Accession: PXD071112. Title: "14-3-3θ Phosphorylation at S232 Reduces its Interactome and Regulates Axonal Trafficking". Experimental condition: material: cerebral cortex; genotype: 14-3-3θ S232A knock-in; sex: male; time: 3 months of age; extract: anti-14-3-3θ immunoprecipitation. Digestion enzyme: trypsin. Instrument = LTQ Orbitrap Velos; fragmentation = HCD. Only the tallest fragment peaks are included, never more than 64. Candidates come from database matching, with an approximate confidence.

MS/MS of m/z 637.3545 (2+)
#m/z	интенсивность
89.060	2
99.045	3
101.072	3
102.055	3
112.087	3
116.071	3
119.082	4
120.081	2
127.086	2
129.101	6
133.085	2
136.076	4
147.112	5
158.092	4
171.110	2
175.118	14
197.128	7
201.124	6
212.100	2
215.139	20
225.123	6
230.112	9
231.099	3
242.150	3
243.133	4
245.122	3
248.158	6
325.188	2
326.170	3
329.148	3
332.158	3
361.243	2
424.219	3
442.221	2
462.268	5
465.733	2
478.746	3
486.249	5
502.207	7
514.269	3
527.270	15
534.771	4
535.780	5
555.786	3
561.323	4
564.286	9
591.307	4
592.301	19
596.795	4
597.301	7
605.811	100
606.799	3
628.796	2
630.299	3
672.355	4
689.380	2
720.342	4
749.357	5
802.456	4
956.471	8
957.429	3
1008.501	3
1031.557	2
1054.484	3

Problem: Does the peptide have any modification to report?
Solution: Negative.

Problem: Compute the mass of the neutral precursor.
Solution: The expression (m/z − 1.00728) × 2 evaluates to 1272.694 Da.

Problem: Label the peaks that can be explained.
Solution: 147.112 (y1 +K), 248.158 (y2 +T), 361.243 (y3 +I), 561.323 (y5 +AE), 689.380 (y6 +Q), 802.456 (y7 +L), 1031.557 (y9 +TQ), 243.133 (b2 +EI), 129.101 (y1-18), 672.355 (y6-17), 225.123 (b2-18), 326.170 (b3-18), 102.055 (a1), 215.139 (a2), 101.072 (Imm-Q)

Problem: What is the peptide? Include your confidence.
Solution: EITQLQAEITK
How sure: confident

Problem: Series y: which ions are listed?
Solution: y1, y2, y3, y5, y6, y7 and y9.

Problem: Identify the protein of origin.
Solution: Huntingtin-associated protein 1 (Hap1, O35668), residues 336 to 346.